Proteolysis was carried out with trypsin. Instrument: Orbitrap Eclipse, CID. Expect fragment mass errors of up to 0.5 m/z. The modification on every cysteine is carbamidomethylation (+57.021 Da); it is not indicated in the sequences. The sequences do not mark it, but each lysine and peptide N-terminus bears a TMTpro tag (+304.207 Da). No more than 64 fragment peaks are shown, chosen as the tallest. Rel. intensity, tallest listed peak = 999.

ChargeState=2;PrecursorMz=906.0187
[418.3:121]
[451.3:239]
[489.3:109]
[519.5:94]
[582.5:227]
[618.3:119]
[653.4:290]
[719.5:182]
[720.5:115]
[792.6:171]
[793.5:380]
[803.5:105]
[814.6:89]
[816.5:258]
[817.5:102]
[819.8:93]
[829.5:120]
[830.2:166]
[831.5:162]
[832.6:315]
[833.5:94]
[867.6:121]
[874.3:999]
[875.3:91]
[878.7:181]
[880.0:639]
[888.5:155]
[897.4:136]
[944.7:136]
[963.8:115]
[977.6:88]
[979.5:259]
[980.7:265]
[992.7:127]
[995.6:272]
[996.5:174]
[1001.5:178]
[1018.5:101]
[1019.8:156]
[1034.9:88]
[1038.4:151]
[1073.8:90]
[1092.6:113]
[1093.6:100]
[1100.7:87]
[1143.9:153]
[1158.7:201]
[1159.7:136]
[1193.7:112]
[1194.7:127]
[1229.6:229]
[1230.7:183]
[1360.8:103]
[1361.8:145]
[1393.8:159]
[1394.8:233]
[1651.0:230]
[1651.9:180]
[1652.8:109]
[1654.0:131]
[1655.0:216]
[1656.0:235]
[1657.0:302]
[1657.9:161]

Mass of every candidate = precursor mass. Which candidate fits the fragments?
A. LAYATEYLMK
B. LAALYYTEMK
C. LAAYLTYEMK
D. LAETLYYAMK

The answer is D, LAETLYYAMK.

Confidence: 99%
Fragment assignments: 832.6 [b5], 653.4 [y3], 995.6 [b6], 979.5 [y5], 816.5 [y4], 451.3 [y1], 1229.6 [b8], 582.5 [y2], 1158.7 [b7], 1230.7 [b8 13C], 719.5 [b4], 996.5 [b6 13C], 1393.8 [y9], 1159.7 [b7 13C], 418.3 [b1], 618.3 [b3], 1092.6 [y6], 1193.7 [y7], 489.3 [b2], 1360.8 [b9], 817.5 [y4 13C], 833.5 [b5 13C], 814.6 [b5-H2O], 977.6 [b6-H2O]